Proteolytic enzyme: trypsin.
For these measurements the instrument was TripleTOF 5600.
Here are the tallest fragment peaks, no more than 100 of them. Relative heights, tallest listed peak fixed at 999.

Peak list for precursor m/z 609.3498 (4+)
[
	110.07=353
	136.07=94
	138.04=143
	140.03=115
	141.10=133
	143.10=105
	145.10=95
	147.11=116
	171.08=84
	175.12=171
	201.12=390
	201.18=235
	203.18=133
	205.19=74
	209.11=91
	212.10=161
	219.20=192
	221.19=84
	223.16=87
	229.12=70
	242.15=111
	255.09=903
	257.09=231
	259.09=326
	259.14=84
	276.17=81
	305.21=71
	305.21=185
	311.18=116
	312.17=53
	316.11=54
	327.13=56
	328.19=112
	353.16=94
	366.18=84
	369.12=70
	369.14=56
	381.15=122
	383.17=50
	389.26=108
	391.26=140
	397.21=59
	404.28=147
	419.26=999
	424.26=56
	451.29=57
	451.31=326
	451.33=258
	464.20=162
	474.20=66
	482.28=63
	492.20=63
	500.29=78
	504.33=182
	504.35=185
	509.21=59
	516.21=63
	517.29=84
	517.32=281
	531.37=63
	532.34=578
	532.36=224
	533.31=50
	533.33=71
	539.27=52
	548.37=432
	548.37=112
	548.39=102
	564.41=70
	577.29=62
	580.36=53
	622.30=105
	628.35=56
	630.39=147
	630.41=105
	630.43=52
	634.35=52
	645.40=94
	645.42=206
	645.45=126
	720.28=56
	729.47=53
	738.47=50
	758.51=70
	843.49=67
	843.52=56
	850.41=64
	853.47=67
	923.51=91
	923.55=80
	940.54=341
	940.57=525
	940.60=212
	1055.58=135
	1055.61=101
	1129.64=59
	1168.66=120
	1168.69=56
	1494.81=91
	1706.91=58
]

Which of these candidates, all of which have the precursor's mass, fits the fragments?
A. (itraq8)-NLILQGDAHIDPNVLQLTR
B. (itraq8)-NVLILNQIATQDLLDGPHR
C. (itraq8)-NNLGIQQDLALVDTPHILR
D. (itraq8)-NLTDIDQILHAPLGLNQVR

Result: A, (itraq8)-NLILQGDAHIDPNVLQLTR. The number of matched b and y ions is 17 for A, 2 for B, 2 for C and 3 for D.

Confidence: 99%
Annotated peaks: b1 (419.26) | b2 (532.34) | immonium H (110.07) | y8 (940.54) | y4 (517.32) | b3 (645.42) | cleaved tag (305.21) | a2 (504.35) | y1 (175.12) | y5 (630.39) | a1 (391.26) | y9 (1055.58) | internal GDAH (381.15) | y10 (1168.66) | y3 (389.26) | y8-NH3 (923.51) | b11 (1494.81) | y2-NH3 (259.14) | internal HID (366.18) | y2 (276.17) | b4 (758.51) | y7 (843.49) | b13++ (853.47) | b8 (1129.64) | internal DPN (327.13) | y6 (729.47)